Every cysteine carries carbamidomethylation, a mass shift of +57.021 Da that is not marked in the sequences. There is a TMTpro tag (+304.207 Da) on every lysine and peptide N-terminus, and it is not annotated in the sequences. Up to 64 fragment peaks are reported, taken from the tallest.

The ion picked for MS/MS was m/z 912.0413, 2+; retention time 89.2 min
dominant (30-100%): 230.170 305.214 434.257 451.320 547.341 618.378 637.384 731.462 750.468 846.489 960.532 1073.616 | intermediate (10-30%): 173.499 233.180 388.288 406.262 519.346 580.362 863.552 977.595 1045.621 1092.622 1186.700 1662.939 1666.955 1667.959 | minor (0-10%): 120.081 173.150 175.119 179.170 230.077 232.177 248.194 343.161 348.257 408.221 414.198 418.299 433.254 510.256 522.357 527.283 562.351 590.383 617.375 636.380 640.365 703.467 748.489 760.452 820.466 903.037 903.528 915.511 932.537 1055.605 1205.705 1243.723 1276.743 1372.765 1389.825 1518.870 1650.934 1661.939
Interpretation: ELAIDNIIGEK (prob. 0.99)
PTMs: only the fixed ones
Monoisotopic mass: 1822.0697 Da
Precursor error: -0.9 ppm
Explained intensity: 79%
Bonds covered: 10 of 10
Precursor neutral mass: 1822.068 Da
Marked peaks:
230.077,internal DN
305.214,tag ion
343.161,internal IDN
406.262,a1
414.198,internal AIDN
434.257,b1
451.320,y1
519.346,a2
547.341,b2
562.351,y2-H2O
580.362,y2
590.383,a3
618.378,b3
637.384,y3
703.467,a4
731.462,b4
750.468,y4
846.489,b5
863.552,y5
903.037,parent-H2O^2+
903.528,parent-NH3^2+
932.537,a6
960.532,b6
977.595,y6
1045.621,a7
1055.605,b7-H2O
1073.616,b7
1092.622,y7
1186.700,b8
1205.705,y8
1243.723,b9
1276.743,y9
1372.765,b10
1389.825,y10

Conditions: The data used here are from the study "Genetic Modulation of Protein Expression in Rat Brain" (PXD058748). Origin (species): Rattus norvegicus. The sample: material: whole brain. The sample was digested using trypsin. MS2 spectra: HCD, acquired on Orbitrap Fusion.